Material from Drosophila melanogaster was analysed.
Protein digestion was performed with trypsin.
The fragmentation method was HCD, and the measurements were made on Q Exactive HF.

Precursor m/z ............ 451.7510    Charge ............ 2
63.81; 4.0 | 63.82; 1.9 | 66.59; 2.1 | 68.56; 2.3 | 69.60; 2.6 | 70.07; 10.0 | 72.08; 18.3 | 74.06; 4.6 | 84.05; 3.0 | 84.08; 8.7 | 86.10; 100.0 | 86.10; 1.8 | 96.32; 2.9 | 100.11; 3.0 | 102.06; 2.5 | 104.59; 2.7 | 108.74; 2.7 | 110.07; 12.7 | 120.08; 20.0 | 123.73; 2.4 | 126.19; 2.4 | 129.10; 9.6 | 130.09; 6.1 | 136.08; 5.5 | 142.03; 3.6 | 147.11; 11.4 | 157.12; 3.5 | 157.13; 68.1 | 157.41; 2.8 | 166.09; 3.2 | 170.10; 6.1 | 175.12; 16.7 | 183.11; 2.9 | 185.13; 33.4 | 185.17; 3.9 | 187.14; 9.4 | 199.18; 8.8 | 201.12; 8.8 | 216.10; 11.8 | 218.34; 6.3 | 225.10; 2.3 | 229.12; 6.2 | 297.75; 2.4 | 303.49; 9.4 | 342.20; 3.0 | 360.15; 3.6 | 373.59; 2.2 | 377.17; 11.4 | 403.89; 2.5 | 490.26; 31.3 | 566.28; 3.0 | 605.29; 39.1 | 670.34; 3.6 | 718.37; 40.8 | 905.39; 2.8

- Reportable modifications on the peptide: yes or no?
  The answer is no.

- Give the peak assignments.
    175.12 y1 +R
  377.17 y3 +SD
  490.26 y4 +L
  605.29 y5 +D
  718.37 y6 +L
  185.13 b2 +AL
  360.15 y3-NH3
  157.13 a2
  183.11 LS-H2O internal
  201.12 LS internal
  229.12 LD internal
  342.20 LLD internal
  86.10 imm. L/I

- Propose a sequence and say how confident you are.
  - ALLDLSDR (confident, 98%)

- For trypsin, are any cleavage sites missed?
  Missed sites: 0.